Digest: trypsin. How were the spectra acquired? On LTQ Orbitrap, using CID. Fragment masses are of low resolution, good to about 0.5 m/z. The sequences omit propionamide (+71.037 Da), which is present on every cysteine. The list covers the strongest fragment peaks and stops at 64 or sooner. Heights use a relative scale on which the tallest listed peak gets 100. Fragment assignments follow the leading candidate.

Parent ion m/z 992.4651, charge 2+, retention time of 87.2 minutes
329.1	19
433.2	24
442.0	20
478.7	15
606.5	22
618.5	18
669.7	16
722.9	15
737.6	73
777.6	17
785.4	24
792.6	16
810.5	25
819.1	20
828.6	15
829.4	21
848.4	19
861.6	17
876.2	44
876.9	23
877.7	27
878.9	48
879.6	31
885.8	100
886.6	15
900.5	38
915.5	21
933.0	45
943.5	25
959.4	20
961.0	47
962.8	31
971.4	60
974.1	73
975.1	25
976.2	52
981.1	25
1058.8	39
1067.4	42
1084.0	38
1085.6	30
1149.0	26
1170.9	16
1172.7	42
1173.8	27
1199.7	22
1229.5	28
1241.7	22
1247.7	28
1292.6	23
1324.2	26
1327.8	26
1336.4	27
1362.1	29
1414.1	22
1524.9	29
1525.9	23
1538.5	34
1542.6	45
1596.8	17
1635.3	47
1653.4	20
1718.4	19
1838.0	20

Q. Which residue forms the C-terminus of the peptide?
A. Lysine, symbol K.

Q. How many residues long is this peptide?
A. The peptide is 17 residues long.

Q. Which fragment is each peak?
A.
y5: 606.5
y6 +M: 737.6
y8 +AY: 971.4
y10 +DI: 1199.7
y11 +Q: 1327.8
y13 +NT: 1542.6
y14++ +I: 828.6
y15++ +N: 885.8
b3 +DVN: 329.1
b7: 785.4
b11: 1247.7
b16: 1838.0
y13-H2O: 1524.9
y7 or b8: 900.5
y13-H2O isotope: 1525.9

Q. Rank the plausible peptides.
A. DVNINTQDIAYMQETTK, probability 0.99

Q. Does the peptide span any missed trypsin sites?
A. None.

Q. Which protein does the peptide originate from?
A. Glu/Leu/Phe/Val dehydrogenase (CPZ25_019405, A0A4P9CF56), residues 115 to 131.